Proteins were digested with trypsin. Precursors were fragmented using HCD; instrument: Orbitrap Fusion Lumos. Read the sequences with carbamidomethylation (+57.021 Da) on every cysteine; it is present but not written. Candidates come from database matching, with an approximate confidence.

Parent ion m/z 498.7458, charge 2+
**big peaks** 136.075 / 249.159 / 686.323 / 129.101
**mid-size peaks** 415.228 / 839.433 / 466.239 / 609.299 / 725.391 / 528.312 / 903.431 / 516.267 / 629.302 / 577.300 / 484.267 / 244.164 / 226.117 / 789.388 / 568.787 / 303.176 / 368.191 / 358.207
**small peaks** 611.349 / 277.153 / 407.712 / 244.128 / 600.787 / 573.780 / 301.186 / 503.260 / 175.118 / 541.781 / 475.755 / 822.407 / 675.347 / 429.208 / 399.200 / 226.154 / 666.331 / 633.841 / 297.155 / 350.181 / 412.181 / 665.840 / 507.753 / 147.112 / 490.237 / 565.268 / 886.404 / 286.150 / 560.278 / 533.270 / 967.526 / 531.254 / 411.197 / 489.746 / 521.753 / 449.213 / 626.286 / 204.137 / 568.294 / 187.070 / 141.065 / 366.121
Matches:
1. [Gln->pyro-Glu]-QAKGYYGAR	0.99
Bonds covered: 6 of 8
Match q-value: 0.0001
Stretches of unproven order: Q1-A2, G7-A8
Fragment matches: Y immonium = 136.075 | y1 = 175.118 | y3-NH3 = 286.150 | y3 = 303.176 | b4-H2O = 350.181 | b4 = 368.191 | y7-NH3 2+ = 399.200 | y7 2+ = 407.712 | y4-NH3 = 449.213 | y4 = 466.239 | precursor-H2O 2+ = 489.746 | precursor-NH3 2+ = 490.237 | a5 = 503.260 | b5 = 531.254 | y5 = 629.302 | y6 = 686.323